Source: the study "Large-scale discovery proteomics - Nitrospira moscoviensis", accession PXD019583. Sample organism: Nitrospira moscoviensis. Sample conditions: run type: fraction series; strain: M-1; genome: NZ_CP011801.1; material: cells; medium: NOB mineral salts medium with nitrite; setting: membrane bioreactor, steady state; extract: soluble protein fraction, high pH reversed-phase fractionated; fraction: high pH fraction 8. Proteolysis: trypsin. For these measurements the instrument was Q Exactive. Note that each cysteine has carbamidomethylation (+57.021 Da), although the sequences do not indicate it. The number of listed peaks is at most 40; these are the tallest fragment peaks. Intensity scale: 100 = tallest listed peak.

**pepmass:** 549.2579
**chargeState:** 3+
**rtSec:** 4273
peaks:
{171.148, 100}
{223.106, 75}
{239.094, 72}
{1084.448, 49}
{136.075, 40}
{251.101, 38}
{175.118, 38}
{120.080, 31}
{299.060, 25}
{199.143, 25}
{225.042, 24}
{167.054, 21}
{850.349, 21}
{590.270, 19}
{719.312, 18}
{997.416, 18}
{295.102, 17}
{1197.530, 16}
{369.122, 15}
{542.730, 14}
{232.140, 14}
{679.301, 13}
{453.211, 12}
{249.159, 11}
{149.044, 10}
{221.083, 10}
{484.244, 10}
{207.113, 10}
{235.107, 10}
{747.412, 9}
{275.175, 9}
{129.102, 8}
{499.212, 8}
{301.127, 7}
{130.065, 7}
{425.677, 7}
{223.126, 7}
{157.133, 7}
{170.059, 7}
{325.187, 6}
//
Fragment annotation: y(1) = 175.118, y(3) = 453.211, y(4) = 590.270, y(5) = 719.312, y(6) = 850.349, y(6) 2+ = 425.677, y(7) = 997.416, y(7) 2+ = 499.212, y(8) = 1084.448, y(8) 2+ = 542.730, y(9) = 1197.530, b(2) = 199.143, a(2) = 171.148, int(SF-CO) = 207.113, int(SY-CO) = 223.106, int(SF) = 235.107, int(SY) = 251.101, int(HY) = 301.127, Imm-F = 120.080, Imm-Y = 136.075
Proposed peptide: VVSYISFMEHYDR, firm, 99%
Modifications: none | Precursor error: -5.3 ppm | Backbone bonds with an ion: 9 of 12 | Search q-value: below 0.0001 | Protein: ABC-type transport system, permease component (NITMOv2_1174, A0A0K2G9I9) | Residues: 208-220 | Species: Nitrospira moscoviensis | Precursor neutral mass: 1644.752 Da